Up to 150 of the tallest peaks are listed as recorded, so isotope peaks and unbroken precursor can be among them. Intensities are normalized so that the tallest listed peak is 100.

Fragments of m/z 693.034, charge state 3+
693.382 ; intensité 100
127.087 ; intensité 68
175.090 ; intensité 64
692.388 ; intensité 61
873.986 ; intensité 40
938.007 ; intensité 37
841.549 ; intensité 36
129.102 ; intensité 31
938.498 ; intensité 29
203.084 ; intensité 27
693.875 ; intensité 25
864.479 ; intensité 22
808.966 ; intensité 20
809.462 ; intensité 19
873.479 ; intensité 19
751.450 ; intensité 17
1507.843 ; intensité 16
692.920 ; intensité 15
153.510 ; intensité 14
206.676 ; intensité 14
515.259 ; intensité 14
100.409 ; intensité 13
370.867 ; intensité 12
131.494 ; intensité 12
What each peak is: 129.102 [y(1)-H2O+]; 175.090 [a(2)+]; 203.084 [b(2)+]; 751.450 [y(13)++]; 808.966 [y(14)++]; 809.462 [y(14)++ 13C]; 841.549 [y(7)+]; 864.479 [y(15)-H2O++]; 873.479 [y(15)++]; 938.007 [y(16)++]
Candidates, best first:
1. AMEEDGTFELLPKKEVIK, probable, 90%
PTMs: none
Elemental formula: C93H153N21O30S
Matched intensity: 40%
Cleavages seen: 5 of 17
From protein: Small ribosomal subunit protein uS2 (rpsB, A0A2A5TA28)
Position in protein: 119-136
Protein's organism: Eubacterium maltosivorans
Neutral mass: 2076.080 Da

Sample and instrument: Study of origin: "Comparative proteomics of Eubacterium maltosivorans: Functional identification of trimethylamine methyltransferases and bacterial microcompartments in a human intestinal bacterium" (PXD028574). Organism: Eubacterium maltosivorans. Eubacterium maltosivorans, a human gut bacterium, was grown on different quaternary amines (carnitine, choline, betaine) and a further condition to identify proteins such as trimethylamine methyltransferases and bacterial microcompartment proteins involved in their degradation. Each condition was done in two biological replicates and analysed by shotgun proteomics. Sample conditions: material: cells; medium: basal medium with 2.5 g/L peptone and 2.5 g/L yeast extract; treatment: carnitine; dose: 20 mM; time: late exponential phase. For digestion, trypsin was used. Instrument: Orbitrap Exploris 480, HCD.